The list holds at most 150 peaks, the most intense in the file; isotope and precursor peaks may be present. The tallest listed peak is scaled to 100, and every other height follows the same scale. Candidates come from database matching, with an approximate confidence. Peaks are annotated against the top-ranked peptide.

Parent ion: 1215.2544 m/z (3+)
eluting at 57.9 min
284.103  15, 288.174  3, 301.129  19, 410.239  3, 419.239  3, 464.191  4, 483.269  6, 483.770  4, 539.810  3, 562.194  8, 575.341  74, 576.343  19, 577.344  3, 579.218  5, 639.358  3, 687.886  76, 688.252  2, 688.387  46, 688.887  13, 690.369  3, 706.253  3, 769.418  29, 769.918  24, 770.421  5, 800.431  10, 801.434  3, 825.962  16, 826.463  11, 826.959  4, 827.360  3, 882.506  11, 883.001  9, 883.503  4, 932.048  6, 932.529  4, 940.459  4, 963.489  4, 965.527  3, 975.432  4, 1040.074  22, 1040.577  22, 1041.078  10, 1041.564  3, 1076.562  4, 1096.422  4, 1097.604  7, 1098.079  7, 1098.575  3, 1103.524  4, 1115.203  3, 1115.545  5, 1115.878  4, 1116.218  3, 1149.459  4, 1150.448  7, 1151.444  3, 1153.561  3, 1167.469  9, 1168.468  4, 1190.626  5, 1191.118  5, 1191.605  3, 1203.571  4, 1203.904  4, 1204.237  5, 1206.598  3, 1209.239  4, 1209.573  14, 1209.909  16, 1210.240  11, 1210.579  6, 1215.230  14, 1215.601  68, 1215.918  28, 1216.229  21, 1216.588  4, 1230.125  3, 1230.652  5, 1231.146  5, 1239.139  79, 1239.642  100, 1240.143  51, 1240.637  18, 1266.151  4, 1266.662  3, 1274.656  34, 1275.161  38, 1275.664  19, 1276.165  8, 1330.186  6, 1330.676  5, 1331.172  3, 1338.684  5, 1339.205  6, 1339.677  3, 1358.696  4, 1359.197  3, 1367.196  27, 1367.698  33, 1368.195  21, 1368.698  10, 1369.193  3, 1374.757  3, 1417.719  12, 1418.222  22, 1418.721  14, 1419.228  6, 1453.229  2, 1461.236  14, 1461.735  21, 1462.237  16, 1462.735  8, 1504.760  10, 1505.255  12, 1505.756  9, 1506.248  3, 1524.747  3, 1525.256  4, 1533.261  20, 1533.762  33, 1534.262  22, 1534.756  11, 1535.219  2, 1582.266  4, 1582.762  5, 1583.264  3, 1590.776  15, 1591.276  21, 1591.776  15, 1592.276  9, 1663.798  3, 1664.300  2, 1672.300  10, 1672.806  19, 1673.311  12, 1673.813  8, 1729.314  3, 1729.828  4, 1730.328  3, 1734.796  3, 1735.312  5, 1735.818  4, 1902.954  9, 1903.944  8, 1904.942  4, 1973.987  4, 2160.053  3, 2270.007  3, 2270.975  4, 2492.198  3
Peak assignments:
* 284.10 = b2-NH3
* 288.17 = y4^2+
* 301.13 = b2
* 410.24 = int. PQAI
* 464.19 = b3
* 483.27 = y7^2+
* 483.77 = y7^2+ iso1
* 539.81 = y8^2+
* 562.19 = b4-NH3
* 575.34 = y4
* 576.34 = y4 iso1
* 577.34 = y4 iso2
* 579.22 = b4
* 639.36 = y10^2+
* 687.89 = y11^2+
* 688.39 = y11^2+ iso1
* 688.89 = y11^2+ iso2
* 690.37 = y5
* 706.25 = b6-NH3
* 769.42 = y12^2+
* 769.92 = y12^2+ iso1
* 770.42 = y12^2+ iso2
* 825.96 = y13^2+
* 826.46 = y13^2+ iso1
* 826.96 = y13^2+ iso2
* 882.51 = y14^2+
* 883.00 = y14^2+ iso1
* 883.50 = y14^2+ iso2
* 932.05 = y15^2+
* 965.53 = y7
* 1040.07 = y17^2+
* 1040.58 = y17^2+ iso1
* 1041.08 = y17^2+ iso2
* 1096.42 = b10
* 1097.60 = y18^2+
* 1149.46 = b11-H2O
* 1150.45 = b11-NH3
* 1151.44 = b11-NH3 iso1
* 1167.47 = b11
* 1168.47 = b11 iso1
* 1190.63 = y20^2+
* 1191.12 = y20^2+ iso1
* 1209.24 = parent-H2O^3+
* 1209.57 = parent-NH3^3+
* 1209.91 = parent-NH3^3+ iso1
* 1210.24 = parent-NH3^3+ iso2
* 1210.58 = parent-NH3^3+ iso3
* 1230.13 = y21-H2O^2+
* 1230.65 = y21-NH3^2+
* 1231.15 = y21-NH3^2+ iso1
* 1239.14 = y21^2+
* 1239.64 = y21^2+ iso1
* 1240.14 = y21^2+ iso2
* 1240.64 = y21^2+ iso3
* 1266.15 = y22-NH3^2+
* 1266.66 = y22-NH3^2+ iso1
* 1274.66 = y22^2+
* 1275.16 = y22^2+ iso1
* 1275.66 = y22^2+ iso2
* 1276.17 = y22^2+ iso3
* 1330.19 = y23-NH3^2+
* 1330.68 = y23-NH3^2+ iso1
* 1331.17 = y23-NH3^2+ iso2
* 1338.68 = y23^2+
* 1358.70 = y24-NH3^2+
* 1359.20 = y24-NH3^2+ iso1
* 1367.20 = y24^2+
* 1367.70 = y24^2+ iso1
* 1368.20 = y24^2+ iso2
* 1368.70 = y24^2+ iso3
* 1374.76 = y11
* 1417.72 = y25^2+
* 1418.22 = y25^2+ iso1
* 1418.72 = y25^2+ iso2
* 1419.23 = y25^2+ iso3
* 1461.24 = y26^2+
* 1461.74 = y26^2+ iso1
* 1462.24 = y26^2+ iso2
* 1462.74 = y26^2+ iso3
* 1504.76 = y27^2+
* 1505.26 = y27^2+ iso1
* 1505.76 = y27^2+ iso2
* 1506.25 = y27^2+ iso3
* 1524.75 = y28-NH3^2+
* 1525.26 = y28-NH3^2+ iso1
* 1533.26 = y28^2+
* 1533.76 = y28^2+ iso1
* 1534.26 = y28^2+ iso2
* 1534.76 = y28^2+ iso3
* 1535.22 = b28^2+
* 1582.27 = y29-NH3^2+
* 1582.76 = y29-NH3^2+ iso1
* 1583.26 = y29-NH3^2+ iso2
* 1590.78 = y29^2+
* 1591.28 = y29^2+ iso1
* 1591.78 = y29^2+ iso2
* 1592.28 = y29^2+ iso3
* 1663.80 = y30-NH3^2+
* 1664.30 = y30-NH3^2+ iso1
* 1672.30 = y30^2+
* 1672.81 = y30^2+ iso1
* 1673.31 = y30^2+ iso2
* 1673.81 = y30^2+ iso3
* 1729.31 = y31^2+
* 1729.83 = y31^2+ iso1
* 1730.33 = y31^2+ iso2
* 2270.01 = b21
Match: WNYDGSSTGQAPGEDSEVILYPQAIFKDPFRR
Confidence in the match: confident, 99%
Competing matches: none close
Calculated monoisotopic mass: 3642.7379 Da
Error: +0.9 ppm
Explained intensity: 83%
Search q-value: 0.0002

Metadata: The proteins had been digested by trypsin. MS used: Q Exactive HF.